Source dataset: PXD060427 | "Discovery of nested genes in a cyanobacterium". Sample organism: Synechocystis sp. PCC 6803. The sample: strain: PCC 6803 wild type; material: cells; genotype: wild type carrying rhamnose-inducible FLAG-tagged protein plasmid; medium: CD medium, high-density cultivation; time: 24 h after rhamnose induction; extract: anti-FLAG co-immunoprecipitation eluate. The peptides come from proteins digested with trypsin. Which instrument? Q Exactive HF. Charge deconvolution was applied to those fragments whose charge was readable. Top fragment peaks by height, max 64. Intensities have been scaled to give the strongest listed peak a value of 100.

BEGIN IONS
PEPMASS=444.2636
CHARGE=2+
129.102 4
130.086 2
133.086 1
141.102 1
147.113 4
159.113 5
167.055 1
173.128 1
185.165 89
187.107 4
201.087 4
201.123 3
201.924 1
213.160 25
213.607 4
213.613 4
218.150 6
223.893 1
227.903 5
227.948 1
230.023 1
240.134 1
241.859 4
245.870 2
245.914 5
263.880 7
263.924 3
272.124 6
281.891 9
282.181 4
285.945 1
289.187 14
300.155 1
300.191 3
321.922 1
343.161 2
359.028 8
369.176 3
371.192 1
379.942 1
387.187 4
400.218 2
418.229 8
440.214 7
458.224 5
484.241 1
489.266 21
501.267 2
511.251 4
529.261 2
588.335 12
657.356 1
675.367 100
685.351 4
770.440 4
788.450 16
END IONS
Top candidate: VLSVAEAAK - confident, 99%
Modified residues: none; Intensity explained: 79%; Bonds covered: 8 of 8; Source protein: Ketol-acid reductoisomerase (NADP(+)) (ilvC, P29107); Protein positions: 64-72; Organism: Synechocystis sp.; Stretches of unproven order: none
Identified fragments: 129.102 -> y1-H2O | 130.086 -> y1-NH3 | 147.113 -> y1 | 159.113 -> int SV-CO | 185.165 -> a2 | 187.107 -> int SV | 201.087 -> int AE | 201.123 -> y2-NH3 | 213.160 -> b2 | 218.150 -> y2 | 272.124 -> int AEA | 282.181 -> b3-H2O | 289.187 -> y3 | 300.155 -> int VAE | 300.191 -> b3 | 343.161 -> int AEAA | 371.192 -> int VAEA | 387.187 -> int SVAE | 400.218 -> y4-H2O | 418.229 -> y4 | 489.266 -> y5 | 588.335 -> y6 | 657.356 -> y7-H2O | 675.367 -> y7 | 770.440 -> y8-H2O | 788.450 -> y8